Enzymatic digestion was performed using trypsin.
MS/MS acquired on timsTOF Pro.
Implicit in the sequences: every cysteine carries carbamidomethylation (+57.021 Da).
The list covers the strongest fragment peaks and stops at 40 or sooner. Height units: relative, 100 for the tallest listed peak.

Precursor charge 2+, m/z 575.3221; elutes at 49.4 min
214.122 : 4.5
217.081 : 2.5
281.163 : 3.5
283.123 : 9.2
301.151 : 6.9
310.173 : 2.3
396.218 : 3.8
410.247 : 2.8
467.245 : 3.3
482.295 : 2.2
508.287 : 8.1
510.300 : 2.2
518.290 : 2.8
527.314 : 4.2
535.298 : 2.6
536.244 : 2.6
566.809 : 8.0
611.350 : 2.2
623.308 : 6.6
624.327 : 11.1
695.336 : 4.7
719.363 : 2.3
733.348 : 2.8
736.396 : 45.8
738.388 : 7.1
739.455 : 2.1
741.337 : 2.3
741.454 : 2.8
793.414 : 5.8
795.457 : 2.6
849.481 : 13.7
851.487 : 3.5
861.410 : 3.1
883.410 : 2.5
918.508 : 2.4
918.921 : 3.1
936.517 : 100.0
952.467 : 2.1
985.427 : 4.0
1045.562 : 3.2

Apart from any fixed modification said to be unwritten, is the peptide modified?
None to report.

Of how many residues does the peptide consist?
Residues: 10.

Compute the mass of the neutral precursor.
1148.630 Da [(m/z − 1.00728) × 2].

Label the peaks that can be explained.
y(4) = 508.287, y(5) +D = 623.308, y(6) +L = 736.396, y(7) +I = 849.481, y(8) +S = 936.517, y(9)++ +V = 518.290, b(2) +NV = 214.122, b(3) +S = 301.151, b(5) +IL = 527.314, y(6)-NH3 = 719.363, y(8)-H2O = 918.508, b(4)-H2O = 396.218, b(5)-NH3 = 510.300, b(6)-H2O = 624.327, p-NH3++ = 566.809

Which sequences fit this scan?
NVSILDVFSR
Conf.: 0.99

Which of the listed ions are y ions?
y4, y5, y6, y7, y8 and y9.

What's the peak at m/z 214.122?
That peak, m/z 214.122, is b(2): the first 2 residues (NV), charge 1+.

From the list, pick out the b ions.
b2, b3 and b5.